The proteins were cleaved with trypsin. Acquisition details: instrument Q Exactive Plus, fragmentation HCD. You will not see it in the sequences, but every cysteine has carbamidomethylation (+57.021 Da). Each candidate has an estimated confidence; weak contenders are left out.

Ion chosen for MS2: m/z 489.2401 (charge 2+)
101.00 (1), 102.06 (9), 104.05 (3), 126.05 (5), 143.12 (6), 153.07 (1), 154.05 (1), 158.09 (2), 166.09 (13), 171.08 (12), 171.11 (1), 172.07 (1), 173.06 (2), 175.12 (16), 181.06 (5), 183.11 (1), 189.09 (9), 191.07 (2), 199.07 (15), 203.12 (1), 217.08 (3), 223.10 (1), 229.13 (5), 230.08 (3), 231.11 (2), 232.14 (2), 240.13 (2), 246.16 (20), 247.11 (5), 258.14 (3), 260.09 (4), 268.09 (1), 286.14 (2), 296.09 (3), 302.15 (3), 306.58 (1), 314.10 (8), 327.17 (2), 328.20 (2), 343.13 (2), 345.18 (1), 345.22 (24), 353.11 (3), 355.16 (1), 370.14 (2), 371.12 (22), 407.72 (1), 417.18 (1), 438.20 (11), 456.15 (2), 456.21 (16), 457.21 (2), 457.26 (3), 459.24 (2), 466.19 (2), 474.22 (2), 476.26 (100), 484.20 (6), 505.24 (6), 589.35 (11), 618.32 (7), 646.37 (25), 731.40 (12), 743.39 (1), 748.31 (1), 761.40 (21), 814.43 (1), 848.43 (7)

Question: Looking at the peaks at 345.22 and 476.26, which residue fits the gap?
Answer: Spacing 131.04 -> methionine (M), residue mass 131.04.

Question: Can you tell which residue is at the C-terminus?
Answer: R (arginine).

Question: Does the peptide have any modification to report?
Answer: No modifications to list.

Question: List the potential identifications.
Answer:
1) ESDGIMVAR: 0.99

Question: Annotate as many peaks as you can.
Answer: 175.12: y1, 246.16: y2, 345.22: y3, 476.26: y4, 589.35: y5, 646.37: y6, 761.40: y7, 848.43: y8, 217.08: b2, 158.09: y1-NH3, 229.13: y2-NH3, 328.20: y3-NH3, 459.24: y4-NH3, 743.39: y7-H2O, 199.07: b2-H2O, 314.10: b3-H2O, 371.12: b4-H2O, 484.20: b5-H2O, 102.06: a1, 189.09: a2, 143.12: GI-CO internal, 171.11: GI internal, 173.06: DG internal, 203.12: MV-CO internal, 231.11: MV internal, 260.09: SDG internal, 286.14: DGI internal, 302.15: GIM internal, 417.18: DGIM internal, 104.05: Imm-M